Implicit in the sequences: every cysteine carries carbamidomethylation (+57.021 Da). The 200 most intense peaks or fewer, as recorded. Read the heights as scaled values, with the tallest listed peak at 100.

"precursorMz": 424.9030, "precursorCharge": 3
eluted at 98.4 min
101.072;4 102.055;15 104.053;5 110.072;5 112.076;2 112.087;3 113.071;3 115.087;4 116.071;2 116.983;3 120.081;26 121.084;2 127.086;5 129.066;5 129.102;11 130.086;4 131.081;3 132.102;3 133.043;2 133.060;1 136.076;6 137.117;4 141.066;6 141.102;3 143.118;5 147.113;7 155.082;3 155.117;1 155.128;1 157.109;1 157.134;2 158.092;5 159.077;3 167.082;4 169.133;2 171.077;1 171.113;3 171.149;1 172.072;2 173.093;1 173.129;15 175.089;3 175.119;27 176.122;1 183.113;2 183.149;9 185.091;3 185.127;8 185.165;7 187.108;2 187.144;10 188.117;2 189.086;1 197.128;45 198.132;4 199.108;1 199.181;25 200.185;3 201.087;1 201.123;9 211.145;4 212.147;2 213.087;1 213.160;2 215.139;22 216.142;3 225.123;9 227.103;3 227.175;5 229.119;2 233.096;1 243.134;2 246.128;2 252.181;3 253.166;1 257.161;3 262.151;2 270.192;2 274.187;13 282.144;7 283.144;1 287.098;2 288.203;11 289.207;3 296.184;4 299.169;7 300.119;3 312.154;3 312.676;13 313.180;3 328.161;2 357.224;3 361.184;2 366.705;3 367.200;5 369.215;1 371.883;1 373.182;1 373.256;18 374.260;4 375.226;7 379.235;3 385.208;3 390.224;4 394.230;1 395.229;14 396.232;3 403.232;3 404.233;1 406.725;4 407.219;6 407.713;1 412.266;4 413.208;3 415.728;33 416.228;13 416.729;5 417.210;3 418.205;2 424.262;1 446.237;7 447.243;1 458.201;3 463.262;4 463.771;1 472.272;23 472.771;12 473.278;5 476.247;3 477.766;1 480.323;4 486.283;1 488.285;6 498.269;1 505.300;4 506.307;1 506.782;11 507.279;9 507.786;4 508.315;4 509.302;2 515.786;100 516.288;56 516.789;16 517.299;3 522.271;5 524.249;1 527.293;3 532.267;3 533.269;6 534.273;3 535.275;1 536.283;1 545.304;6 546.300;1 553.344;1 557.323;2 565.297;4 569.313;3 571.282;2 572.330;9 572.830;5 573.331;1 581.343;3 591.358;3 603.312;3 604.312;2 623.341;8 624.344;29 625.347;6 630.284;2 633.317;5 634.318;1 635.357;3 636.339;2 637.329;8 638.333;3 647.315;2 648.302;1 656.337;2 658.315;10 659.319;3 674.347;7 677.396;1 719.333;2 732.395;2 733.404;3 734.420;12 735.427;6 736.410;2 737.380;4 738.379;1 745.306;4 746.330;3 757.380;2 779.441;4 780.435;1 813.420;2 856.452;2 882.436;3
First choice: ELSLREGDVVR
Certainty: 99%
Explained intensity: 41%
Species: Homo sapiens
Residues the ladder does not order: none
Annotated peaks: 175.12 = y(1); 274.19 = y(2); 373.26 = y(3); 488.29 = y(4); 545.30 = y(5); 674.35 = y(6); 415.73 = y(7)^2; 472.27 = y(8)^2; 515.79 = y(9)^2; 572.33 = y(10)^2; 243.13 = b(2); 157.11 = y(1)-H2O; 158.09 = y(1)-NH3; 257.16 = y(2)-NH3; 527.29 = y(5)-H2O; 656.34 = y(6)-H2O; 813.42 = y(7)-NH3; 406.73 = y(7)-H2O^2; 463.26 = y(8)-H2O^2; 506.78 = y(9)-H2O^2; 225.12 = b(2)-H2O; 312.15 = b(3)-H2O; 581.34 = b(5)-H2O; 882.44 = b(8)-H2O; 102.06 = a(1); 215.14 = a(2); 357.22 = SLR internal; 458.20 = REGD internal; 112.09 = R-NH3 immonium; 176.12 = y(1) M+1; 216.14 = a(2) M+1; 374.26 = y(3) M+1; 416.23 = y(7)^2 M+1; 416.73 = y(7)^2 M+2; 472.77 = y(8)^2 M+1; 507.28 = y(9)-H2O^2 M+1; 516.29 = y(9)^2 M+1; 516.79 = y(9)^2 M+2; 572.83 = y(10)^2 M+1; 573.33 = y(10)^2 M+2

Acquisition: The analysed material came from Homo sapiens. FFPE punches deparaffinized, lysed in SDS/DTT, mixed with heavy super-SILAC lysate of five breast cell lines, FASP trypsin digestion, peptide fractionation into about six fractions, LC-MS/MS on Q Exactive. The sample: material: breast tumour tissue (FFPE) spiked with super-SILAC mix. Digestion protease: trypsin. Ion dissociation was performed by HCD.